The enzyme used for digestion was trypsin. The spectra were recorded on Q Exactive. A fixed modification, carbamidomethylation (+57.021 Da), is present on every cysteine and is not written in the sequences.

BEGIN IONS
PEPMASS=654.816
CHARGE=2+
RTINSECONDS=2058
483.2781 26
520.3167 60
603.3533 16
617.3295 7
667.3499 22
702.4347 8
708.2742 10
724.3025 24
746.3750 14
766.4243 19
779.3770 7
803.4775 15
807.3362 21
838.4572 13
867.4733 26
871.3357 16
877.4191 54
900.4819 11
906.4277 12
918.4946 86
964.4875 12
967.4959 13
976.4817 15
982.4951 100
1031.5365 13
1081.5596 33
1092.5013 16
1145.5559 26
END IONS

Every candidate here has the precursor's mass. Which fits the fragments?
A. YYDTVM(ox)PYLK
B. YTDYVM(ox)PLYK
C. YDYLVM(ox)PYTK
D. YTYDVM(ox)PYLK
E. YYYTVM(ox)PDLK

YYDTVM(ox)PYLK, listed as A.

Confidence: confident, 99%
Peak identities:
  520.32 y4
  603.35 y5-CH4SO
  667.35 y5
  766.42 y6
  867.47 y7
  918.49 y8-CH4SO
  964.49 y8-H2O
  982.50 y8
  1081.56 y9-CH4SO
  1145.56 y9
Looks chimeric with: LM(ox)EYGNM(ox)LVMEQENVK [z=3] - y5 617.33, b6 724.30, y6 746.38, b7 871.34, y7 877.42, y8 976.48